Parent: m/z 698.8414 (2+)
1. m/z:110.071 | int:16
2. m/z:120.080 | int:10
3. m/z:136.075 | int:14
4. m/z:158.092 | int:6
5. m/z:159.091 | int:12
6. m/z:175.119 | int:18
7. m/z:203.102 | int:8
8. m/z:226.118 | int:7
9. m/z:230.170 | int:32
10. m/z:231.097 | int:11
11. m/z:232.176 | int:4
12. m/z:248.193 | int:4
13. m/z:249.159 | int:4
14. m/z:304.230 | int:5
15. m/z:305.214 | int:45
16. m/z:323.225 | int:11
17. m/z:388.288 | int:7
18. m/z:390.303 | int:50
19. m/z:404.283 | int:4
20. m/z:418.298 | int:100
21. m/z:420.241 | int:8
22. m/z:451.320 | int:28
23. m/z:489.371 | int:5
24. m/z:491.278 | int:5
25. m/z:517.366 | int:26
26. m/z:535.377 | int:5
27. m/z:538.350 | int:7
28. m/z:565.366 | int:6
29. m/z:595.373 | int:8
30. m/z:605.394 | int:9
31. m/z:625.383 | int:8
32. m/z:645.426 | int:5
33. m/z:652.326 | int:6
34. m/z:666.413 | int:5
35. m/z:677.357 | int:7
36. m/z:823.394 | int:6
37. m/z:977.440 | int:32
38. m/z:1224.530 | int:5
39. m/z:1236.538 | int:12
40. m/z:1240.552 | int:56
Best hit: [TMTpro]-DAWWC[Carbamidomethyl]QAR
Probability: 0.90
Modifications: a TMTpro tag on the N-terminus and carbamidomethylation on C5 | Formula: C56[13C]7H90N16[15N]2O16S | Calculated monoisotopic mass: 1395.6678 Da | Precursor neutral mass: 1395.668 Da
Fragment annotation: y1-NH3 at 158.092; Imm-W at 159.091; y1 at 175.119; intact tag at 305.214; b1 at 420.241; b2 at 491.278; b3 at 677.357; y7 at 977.440

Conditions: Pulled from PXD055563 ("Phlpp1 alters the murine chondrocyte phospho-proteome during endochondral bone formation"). Species sampled: Mus musculus. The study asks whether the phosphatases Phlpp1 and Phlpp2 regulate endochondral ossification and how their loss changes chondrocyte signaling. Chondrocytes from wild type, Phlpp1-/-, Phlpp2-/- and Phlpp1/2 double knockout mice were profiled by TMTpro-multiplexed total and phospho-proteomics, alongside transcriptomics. Recorded for this sample: material: chondrocytes; extract: total protein (unenriched); fraction: 06. Enzyme: trypsin. Instrument = Orbitrap Fusion Lumos.